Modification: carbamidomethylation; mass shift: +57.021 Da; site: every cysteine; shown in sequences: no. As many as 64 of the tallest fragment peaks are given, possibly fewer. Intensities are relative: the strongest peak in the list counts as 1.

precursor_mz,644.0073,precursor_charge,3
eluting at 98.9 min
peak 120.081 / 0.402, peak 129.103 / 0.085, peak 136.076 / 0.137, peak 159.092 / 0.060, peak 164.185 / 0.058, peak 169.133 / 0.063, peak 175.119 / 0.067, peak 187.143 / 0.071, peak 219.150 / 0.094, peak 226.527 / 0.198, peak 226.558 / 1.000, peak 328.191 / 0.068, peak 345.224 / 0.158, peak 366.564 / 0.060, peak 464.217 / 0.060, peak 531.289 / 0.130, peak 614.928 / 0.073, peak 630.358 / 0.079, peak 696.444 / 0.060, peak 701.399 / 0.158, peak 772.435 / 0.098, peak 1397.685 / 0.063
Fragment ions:
m/z 120.081: immonium F
m/z 159.092: immonium W
m/z 175.119: y1
m/z 219.150: a2
m/z 345.224: y3
m/z 531.289: y5
m/z 630.358: y6
m/z 701.399: y7
m/z 772.435: y8
Best match: FVPVTWEDALAAVADGLR
Assignment confidence: 90%
Runners-up: nothing close
Modifications: none
Molecular formula: C89H136N22O26
Calculated mass: 1928.9996 Da
Precursor error: +0.2 ppm
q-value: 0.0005
From protein: NADH-ubiquinone oxidoreductase 78 kDa subunit, mitochondrial (FOMPIDRAFT_161048, S8F480)
Position in protein: 323-340
Stretches of unproven order: F1-L10, A14-D15, G16-L17

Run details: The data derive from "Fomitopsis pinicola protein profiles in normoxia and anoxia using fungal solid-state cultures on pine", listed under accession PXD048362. Derived from Fomitopsis pinicola. The digestion used trypsin. Instrument: Orbitrap Exploris 480.